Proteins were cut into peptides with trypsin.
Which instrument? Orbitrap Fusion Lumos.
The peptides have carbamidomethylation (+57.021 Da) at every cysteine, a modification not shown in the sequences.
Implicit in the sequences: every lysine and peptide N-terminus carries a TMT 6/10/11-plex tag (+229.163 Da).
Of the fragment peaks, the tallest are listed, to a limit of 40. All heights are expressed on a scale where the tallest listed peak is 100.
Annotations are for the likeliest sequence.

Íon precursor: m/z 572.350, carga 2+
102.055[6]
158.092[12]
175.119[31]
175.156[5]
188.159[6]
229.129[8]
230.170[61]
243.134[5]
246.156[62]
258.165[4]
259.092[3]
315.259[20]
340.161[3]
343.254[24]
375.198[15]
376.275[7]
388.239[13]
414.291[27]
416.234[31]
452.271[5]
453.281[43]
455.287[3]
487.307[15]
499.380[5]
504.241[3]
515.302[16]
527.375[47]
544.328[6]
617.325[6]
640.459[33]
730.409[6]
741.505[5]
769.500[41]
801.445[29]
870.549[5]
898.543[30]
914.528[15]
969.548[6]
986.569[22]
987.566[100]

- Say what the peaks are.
  y(2) = 246.16 | whole tag = 230.17 | b(3) = 527.38 | b(5) = 769.50 | b(4) = 640.46 | y(1) = 175.12 | b(6) = 898.54 | y(7) = 801.45 | b(2) = 414.29 | b(1) = 343.25 | a(1) = 315.26 | y(3) = 375.20 | y(1)-NH3 = 158.09 | y(2)-NH3 = 229.13 | immonium E = 102.06 | y(5) = 617.33 | y(6) = 730.41 | a(5) = 741.51 | a(3) = 499.38 | a(6) = 870.55 | LE internal = 243.13 | y(4) = 504.24 | EE internal = 259.09

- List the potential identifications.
  IALLEEAR [fairly high] or LALLEEAR [very low]
Leucine and isoleucine cannot be told apart here.

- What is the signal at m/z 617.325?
  That's y(5) at m/z 617.325, in other words the last 5 residues (LEEAR), charge 1+.

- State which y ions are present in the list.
  y1, y2, y3, y4, y5, y6 and y7.